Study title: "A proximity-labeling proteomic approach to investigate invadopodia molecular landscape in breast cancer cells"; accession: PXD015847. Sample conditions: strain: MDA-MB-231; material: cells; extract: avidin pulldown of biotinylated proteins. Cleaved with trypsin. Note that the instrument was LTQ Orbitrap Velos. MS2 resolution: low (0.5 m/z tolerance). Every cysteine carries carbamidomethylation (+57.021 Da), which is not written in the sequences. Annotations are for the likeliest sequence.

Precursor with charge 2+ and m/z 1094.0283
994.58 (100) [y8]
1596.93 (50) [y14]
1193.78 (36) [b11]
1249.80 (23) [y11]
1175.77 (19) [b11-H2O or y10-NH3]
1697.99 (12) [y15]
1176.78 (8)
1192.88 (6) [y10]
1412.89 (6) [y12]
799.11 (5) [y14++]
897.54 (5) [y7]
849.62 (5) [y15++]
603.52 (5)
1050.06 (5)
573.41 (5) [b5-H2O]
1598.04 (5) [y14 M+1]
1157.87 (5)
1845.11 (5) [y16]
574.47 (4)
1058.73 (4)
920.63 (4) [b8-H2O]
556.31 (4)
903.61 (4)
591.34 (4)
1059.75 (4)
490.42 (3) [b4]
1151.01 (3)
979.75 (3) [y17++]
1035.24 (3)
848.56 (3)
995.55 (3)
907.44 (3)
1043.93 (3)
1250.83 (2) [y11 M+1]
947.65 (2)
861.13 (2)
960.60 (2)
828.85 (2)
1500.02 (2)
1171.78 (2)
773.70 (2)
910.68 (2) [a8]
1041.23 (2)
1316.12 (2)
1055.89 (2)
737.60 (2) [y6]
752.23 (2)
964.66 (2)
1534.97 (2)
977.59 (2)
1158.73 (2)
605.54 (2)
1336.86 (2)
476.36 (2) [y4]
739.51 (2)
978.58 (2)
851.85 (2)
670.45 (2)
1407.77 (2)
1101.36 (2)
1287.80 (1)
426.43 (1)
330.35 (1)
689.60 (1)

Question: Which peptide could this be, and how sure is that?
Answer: {"QTLFTPSYGVVPCCTSLEK": "firm"}

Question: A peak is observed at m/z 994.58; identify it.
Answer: The ion y8 gives the peak at m/z 994.58; it corresponds to the last 8 residues (PCCTSLEK), charge 1+.